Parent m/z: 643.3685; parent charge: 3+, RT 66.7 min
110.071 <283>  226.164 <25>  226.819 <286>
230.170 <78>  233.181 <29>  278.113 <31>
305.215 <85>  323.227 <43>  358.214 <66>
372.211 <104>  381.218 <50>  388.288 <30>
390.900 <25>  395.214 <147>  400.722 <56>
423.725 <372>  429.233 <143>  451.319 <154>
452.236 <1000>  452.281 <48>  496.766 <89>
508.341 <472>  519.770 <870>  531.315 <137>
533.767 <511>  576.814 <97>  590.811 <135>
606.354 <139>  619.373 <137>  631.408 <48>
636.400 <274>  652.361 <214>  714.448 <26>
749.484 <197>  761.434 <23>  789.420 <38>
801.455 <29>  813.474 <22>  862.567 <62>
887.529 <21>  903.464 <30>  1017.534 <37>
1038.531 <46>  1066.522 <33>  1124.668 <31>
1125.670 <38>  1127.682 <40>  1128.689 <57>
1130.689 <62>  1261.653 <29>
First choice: [TMTpro]-FAT[Formyl]HGGYLLQGK[TMTpro] - 85%
Mods: a TMTpro tag on the N-terminus, formylation on T3 and a TMTpro tag on K12
Molecular formula: C77[13C]14H140N18[15N]4O23
Error: +1.2 ppm
Share of listed intensity explained: 59%
Neutral mass: 1927.084 Da
Order taken from the database: A2-T3
Peak labels: 451.32 -> y1, 226.16 -> y1^2, 508.34 -> y2, 636.40 -> y3, 749.48 -> y4, 862.57 -> y5, 452.28 -> b1, 652.36 -> b3, 789.42 -> b4, 395.21 -> b4^2, 423.73 -> b5^2, 903.46 -> b6, 452.24 -> b6^2, 1066.52 -> b7, 533.77 -> b7^2, 619.37 -> y3-NH3, 1038.53 -> a7, 278.11 -> internal GGY, 110.07 -> immonium H, 305.22 -> tag ion

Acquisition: Digest: trypsin. Measured on Orbitrap Fusion Lumos.